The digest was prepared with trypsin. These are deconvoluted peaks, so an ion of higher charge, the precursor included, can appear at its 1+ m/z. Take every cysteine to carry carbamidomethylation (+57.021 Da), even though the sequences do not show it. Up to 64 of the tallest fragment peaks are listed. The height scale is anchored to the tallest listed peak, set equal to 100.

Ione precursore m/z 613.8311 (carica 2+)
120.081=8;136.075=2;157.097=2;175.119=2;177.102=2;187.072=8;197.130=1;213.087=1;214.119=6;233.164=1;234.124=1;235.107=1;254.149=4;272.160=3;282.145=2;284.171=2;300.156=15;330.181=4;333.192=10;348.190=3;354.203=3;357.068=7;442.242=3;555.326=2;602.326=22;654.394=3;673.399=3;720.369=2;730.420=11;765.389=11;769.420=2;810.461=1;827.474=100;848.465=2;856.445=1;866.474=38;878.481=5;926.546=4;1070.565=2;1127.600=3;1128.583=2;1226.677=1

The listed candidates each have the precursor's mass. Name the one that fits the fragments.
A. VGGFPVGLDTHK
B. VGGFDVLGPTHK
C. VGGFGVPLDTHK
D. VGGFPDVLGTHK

D, that is, VGGFPDVLGTHK. The number of matched b and y ions is 7 for A, 6 for B, 6 for C and 9 for D.

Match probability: 0.99
Labelled peaks: 120.081: imm F, 157.097: b2, 214.119: b3, 254.149: int LGT-18, 272.160: int LGT, 284.171: y2, 442.242: y4, 555.326: y5, 654.394: y6, 769.420: y7, 848.465: y8-18, 866.474: y8, 1070.565: y10